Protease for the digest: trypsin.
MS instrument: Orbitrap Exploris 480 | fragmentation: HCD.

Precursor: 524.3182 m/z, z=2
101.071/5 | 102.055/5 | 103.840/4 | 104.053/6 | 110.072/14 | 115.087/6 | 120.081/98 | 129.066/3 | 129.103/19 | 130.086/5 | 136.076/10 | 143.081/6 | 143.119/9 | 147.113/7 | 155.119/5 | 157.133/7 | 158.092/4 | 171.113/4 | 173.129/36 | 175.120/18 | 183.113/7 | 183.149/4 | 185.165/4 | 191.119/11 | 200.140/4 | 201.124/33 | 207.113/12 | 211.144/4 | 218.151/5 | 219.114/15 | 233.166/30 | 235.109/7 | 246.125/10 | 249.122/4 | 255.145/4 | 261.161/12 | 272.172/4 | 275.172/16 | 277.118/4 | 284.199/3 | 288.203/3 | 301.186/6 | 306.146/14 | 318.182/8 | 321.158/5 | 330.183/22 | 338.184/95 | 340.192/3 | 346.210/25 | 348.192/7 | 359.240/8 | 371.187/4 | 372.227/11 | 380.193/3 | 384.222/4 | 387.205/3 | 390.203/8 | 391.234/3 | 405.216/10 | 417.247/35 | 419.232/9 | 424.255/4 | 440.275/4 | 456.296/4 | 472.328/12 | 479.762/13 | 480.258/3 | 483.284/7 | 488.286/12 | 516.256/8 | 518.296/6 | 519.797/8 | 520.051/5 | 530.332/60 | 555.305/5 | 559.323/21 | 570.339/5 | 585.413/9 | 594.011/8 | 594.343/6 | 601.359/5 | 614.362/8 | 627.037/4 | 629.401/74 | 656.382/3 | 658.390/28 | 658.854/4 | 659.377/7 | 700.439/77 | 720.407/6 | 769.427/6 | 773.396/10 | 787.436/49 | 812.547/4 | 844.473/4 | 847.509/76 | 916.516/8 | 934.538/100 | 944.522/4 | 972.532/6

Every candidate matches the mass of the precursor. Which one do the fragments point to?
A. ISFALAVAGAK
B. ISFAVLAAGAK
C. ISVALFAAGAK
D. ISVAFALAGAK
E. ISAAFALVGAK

Selected: B, ISFAVLAAGAK. b and y ions that find a matching peak: 12 for A, 15 for B, 9 for C, 10 for D and 7 for E.

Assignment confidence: 99%
Peak labels: y1 +K = 147.113, y2 +A = 218.151, y3 +G = 275.172, y4 +A = 346.210, y5 +A = 417.247, y6 +L = 530.332, y7 +V = 629.401, y8 +A = 700.439, y9 +F = 847.509, y9++ = 424.255, y10 +S = 934.538, b2 +IS = 201.124, b3 +F = 348.192, b4 +A = 419.232, b5 +V = 518.296, y1-H2O = 129.103, y1-NH3 = 130.086, y2-H2O = 200.140, b2-H2O = 183.113, b3-H2O = 330.183, a2 = 173.129, a4 = 391.234, internal AG-CO = 101.071, internal AA-CO = 115.087, internal AG = 129.066, internal AA = 143.081, internal AV-CO = 143.119, internal AV = 171.113, internal FA-CO = 191.119, internal SF-CO = 207.113, internal FA = 219.114, internal SF = 235.109, internal AVL = 284.199, internal SFA = 306.146, internal FAV = 318.182, internal SFAV = 405.216, imm. F = 120.081